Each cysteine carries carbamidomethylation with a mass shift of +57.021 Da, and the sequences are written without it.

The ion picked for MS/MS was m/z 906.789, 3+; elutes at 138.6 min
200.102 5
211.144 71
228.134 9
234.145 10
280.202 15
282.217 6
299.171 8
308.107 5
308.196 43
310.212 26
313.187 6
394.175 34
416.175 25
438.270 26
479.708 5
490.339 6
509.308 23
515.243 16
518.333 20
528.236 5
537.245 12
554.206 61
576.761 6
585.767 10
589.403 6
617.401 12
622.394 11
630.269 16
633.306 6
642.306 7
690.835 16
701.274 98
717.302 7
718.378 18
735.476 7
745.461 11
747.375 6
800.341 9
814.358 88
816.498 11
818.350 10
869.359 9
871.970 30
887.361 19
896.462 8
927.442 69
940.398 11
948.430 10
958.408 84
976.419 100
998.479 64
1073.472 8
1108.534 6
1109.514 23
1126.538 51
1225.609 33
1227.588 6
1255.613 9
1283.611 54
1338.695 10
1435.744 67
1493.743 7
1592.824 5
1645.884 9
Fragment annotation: y2 = 234.15 | y3 = 394.18 | y4 = 554.21 | y5 = 701.27 | y6 = 814.36 | y7 = 927.44 | y8 = 998.48 | y9 = 1126.54 | y10 = 1225.61 | y11 = 1338.70 | y12 = 1435.74 | y12++ = 718.38 | y14 = 1645.88 | y15++ = 871.97 | b3 = 416.18 | b4 = 515.24 | b5 = 630.27 | b6 = 717.30 | b7 = 818.35 | b9 = 976.42 | b10 = 1073.47 | b10++ = 537.25 | b11++ = 585.77 | b12 = 1283.61 | b12++ = 642.31 | b13++ = 690.84 | b14 = 1493.74 | b14++ = 747.38 | b15 = 1592.82 | b17++ = 896.46 | y9-H2O = 1108.53 | y9-NH3 = 1109.51 | b7-H2O = 800.34 | b9-H2O = 958.41 | b9-H2O++ = 479.71 | b10-H2O++ = 528.24 | b11-H2O++ = 576.76 | b12-H2O++ = 633.31 | a9 = 948.43 | a12 = 1255.61 | internal QA = 200.10 | internal PL = 211.14 | internal VQ = 228.13 | internal VQA = 299.17 | internal FC = 308.11 | internal PPL = 308.20 | internal PLV = 310.21 | internal QAI = 313.19 | internal PLVQ = 438.27 | internal PLVQA = 509.31 | internal PPLPL = 518.33 | internal PPLPLV = 617.40 | internal PLVQAI = 622.39
Rank 1: FMHVDSTSAPPLPLVQAILFCCSK, probability 0.99
Modified residues: only the fixed ones; Formula: C122H192N30O34S3; Calculated mass: 2717.3379 Da; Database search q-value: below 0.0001; Taxon: Leishmania tarentolae; Residues the ladder does not order: F1-H3, S8-A9, S23-K24

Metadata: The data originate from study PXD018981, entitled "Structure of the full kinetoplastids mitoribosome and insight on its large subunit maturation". Species in the dataset: Leishmania tarentolae and Trypanosoma cruzi cruzi. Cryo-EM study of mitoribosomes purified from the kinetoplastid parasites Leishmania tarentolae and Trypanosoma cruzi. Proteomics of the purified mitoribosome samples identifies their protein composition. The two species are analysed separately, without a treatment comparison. Protease: trypsin. Precursors were fragmented using HCD; instrument: Q Exactive.